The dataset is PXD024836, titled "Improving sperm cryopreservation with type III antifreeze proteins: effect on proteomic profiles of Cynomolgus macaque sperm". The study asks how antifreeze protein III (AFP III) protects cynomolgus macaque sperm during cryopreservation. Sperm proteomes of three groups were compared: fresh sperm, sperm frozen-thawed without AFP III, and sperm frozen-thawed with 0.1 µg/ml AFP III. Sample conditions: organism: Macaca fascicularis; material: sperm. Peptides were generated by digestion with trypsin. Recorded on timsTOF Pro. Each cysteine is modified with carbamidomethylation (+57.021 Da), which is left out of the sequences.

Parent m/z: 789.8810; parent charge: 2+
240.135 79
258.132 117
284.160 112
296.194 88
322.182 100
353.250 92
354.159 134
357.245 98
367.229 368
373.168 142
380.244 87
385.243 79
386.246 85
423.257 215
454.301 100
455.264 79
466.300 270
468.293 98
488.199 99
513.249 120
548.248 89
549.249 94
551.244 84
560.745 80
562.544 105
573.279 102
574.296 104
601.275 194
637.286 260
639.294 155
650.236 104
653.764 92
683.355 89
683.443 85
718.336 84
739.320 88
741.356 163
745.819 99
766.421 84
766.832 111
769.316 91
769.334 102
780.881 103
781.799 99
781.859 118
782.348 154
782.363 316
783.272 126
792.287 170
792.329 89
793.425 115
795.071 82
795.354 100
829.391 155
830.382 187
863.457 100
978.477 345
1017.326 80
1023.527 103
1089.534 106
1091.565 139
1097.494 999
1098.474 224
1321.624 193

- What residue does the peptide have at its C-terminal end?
  Arginine (R).

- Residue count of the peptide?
  13 residues.

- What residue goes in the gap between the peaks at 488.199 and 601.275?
  The difference is 113.076, which corresponds to leucine or isoleucine (L/I), residue mass 113.084.

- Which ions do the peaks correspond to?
  322.182 [y2], 637.286 [y5], 863.457 [y7], 978.477 [y8], 1091.565 [y9], 1321.624 [y11], 373.168 [b3], 488.199 [b4], 601.275 [b5], 829.391 [b7], 240.135 [b2-H2O], 573.279 [a5], 780.881 [prec-H2O++]

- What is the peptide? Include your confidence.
  KEDDIDLLGEEFR
Assignment confidence: 0.99
Competing matches: none in contention

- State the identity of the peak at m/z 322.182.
  m/z 322.182 is identified as y2, representing the last 2 residues (FR), charge 1+.

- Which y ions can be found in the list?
  y2, y5, y7, y8, y9 and y11.

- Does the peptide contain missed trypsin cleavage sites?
  Yes, 1; the enzyme did not cut after K1.

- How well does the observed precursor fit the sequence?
  m/z calculated: 789.8859. Resulting error: -6.2 ppm.